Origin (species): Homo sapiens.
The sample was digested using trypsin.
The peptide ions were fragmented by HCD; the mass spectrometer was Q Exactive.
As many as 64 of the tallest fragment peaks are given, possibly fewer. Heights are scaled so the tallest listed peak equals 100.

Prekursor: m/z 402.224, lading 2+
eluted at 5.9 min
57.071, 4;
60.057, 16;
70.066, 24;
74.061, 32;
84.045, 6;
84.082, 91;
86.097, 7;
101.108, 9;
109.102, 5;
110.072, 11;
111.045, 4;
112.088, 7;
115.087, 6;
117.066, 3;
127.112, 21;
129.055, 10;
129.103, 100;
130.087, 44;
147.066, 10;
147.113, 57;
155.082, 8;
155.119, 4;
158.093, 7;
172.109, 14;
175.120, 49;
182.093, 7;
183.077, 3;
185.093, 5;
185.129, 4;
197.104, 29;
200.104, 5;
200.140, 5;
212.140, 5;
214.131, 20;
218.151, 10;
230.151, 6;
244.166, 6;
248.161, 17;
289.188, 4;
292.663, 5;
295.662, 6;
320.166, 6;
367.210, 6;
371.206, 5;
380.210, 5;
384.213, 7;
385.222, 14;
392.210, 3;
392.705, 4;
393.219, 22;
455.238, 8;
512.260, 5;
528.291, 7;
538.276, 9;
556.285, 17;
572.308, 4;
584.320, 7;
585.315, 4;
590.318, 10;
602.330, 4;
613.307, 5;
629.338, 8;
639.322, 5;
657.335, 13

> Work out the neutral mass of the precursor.
A neutral mass of 802.433 Da follows from (m/z − 1.00728) × 2.

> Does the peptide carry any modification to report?
Negative.

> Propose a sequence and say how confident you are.
GRPSGTTK
Probability correct: 0.98

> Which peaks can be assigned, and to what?
70.07 (immonium P), 74.06 (immonium T), 84.08 (immonium K-NH3), 101.11 (immonium K), 112.09 (immonium R-NH3), 129.10 (y1-H2O+), 130.09 (y1-NH3+), 147.11 (y1+), 197.10 (b2-NH3+), 214.13 (b2+), 230.15 (y2-H2O+), 248.16 (y2+), 295.66 (y6++), 320.17 (b7-H2O++), 380.21 (b4-H2O+), 393.22 (p-H2O++), 455.24 (b5+), 528.29 (a6+), 538.28 (b6-H2O+), 556.29 (b6+), 572.31 (y6-H2O+), 590.32 (y6+), 629.34 (a7+), 639.32 (b7-H2O+), 657.34 (b7+)

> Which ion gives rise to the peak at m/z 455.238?
m/z 455.238 is due to b5+, that is, the first 5 residues (GRPSG), charge 1+.

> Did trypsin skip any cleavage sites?
None present.

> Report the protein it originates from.
UPF0461 protein C5orf24 (C5orf24, Q7Z6I8), residues 91 to 98.